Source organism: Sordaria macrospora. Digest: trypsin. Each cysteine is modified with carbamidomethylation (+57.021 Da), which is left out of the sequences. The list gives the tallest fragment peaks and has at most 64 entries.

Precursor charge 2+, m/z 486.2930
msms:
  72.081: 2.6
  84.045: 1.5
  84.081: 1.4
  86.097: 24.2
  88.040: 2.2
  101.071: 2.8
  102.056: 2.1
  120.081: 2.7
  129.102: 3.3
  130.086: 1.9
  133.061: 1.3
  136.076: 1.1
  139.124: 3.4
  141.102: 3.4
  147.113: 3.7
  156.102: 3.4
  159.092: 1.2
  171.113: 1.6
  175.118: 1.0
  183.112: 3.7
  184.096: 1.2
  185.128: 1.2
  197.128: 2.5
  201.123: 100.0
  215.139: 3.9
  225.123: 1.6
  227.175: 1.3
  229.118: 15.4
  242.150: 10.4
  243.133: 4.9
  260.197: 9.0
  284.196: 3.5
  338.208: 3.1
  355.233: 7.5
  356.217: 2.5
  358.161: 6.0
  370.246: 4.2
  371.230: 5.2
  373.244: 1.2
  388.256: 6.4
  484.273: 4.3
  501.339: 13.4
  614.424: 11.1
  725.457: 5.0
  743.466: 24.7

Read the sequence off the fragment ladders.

The precursor ion (m/z 486.2930, charge 2+) has a neutral mass of 970.571 Da.

y series | from C-terminus | start H2O + H+ (19.018):
y1 147.113: +128.095 = K
y2 260.197: +113.084 = L/I
y3 388.256: +128.059 = Q
y4 501.339: +113.083 = L/I
y5 614.424: +113.085 = L/I
y6 743.466: +129.042 = E
Subtract the last y ion from the whole peptide (MH+): 228.11 = perhaps D + L/I, or E + V, or M + P (order unknown)

For the b series, read from the N-terminus and start from a proton (1.007):
b2 229.118: +228.111 = perhaps D + L/I, or E + V, or M + P (order unknown)
b3 358.161: +129.043 = E

Reading, N- to C-terminus: {228.111}ELLQLK (unresolved stretches are given as masses). L stands for leucine or isoleucine, which have the same mass.

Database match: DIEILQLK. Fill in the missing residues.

228.111: DI, 228.111 by calculation
The peptide's calculated mass is 970.570 Da.

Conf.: 99%
Marked peaks:
m/z 201.123: a2
m/z 743.466: y6
m/z 86.097: imm. L/I
m/z 229.118: b2
m/z 501.339: y4
m/z 614.424: y5
m/z 242.150: internal-LQ
m/z 260.197: y2
m/z 355.233: internal-ILQ
m/z 388.256: y3
m/z 358.161: b3
m/z 371.230: y3-NH3
m/z 725.457: y6-H2O
m/z 243.133: internal-IE
m/z 484.273: internal-EILQ
m/z 370.246: y3-H2O
m/z 215.139: internal-IE-CO
m/z 147.113: y1
m/z 129.102: y1-H2O
m/z 338.208: internal-IEI-H2O
m/z 101.071: imm. Q
m/z 356.217: internal-IEI
m/z 88.040: a1
m/z 102.056: imm. E
m/z 130.086: y1-NH3
m/z 225.123: internal-IE-H2O
m/z 84.045: imm. E-H2O
m/z 84.081: imm. K-NH3
m/z 227.175: internal-IL